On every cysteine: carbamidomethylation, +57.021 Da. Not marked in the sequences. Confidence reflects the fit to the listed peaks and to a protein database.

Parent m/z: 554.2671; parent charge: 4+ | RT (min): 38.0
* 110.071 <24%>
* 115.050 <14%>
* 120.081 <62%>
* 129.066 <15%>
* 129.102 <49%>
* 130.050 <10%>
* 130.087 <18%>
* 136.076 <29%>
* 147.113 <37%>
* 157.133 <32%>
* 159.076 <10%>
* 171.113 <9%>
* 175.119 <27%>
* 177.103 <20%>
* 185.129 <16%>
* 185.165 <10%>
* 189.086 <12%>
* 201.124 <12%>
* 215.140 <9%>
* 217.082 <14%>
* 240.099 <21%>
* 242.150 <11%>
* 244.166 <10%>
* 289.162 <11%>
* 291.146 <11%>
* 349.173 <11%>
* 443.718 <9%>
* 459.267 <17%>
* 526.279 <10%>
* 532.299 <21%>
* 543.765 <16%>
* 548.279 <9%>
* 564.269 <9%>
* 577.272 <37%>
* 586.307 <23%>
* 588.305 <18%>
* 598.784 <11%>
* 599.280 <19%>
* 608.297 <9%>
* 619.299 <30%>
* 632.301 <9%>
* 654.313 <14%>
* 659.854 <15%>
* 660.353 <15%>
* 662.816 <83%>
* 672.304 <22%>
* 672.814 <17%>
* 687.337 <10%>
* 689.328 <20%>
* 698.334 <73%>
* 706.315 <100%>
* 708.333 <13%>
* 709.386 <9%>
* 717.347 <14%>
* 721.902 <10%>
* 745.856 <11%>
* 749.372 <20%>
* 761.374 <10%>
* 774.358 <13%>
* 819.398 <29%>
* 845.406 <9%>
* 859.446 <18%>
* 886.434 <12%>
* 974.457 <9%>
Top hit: GRTFDEIASGFRQGGASQSDK [90%]
PTMs: none | Theoretical neutral mass: 2213.0461 Da | Explained intensity: 49% | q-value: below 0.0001 | Order not shown by the fragments: G1-D5, G10-Q18, S19-D20
What each peak is: int GG (115.050), Imm-F (120.081), int GA (129.066), y_1-H2O (129.102), y_1-NH3 (130.087), y_1 (147.113), int IA-CO (157.133), int AS (159.076), int IA (185.129), y_3 (349.173), b_5 (577.272), y_12²⁺ (619.299), y_13²⁺ (662.816), y_14-H2O²⁺ (689.328), y_14²⁺ (698.334), b_6 (706.315), b_7 (819.398)

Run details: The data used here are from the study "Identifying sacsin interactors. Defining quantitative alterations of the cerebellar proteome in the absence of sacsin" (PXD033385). Species in the dataset: Homo sapiens and Mus musculus. Recorded for this sample: strain: C57BL/6; material: cerebellum; genotype: wild type; extract: whole tissue lysate (8 M urea); method: Orbitrap Exploris 480. For digestion, trypsin was used. Fragmentation used: HCD.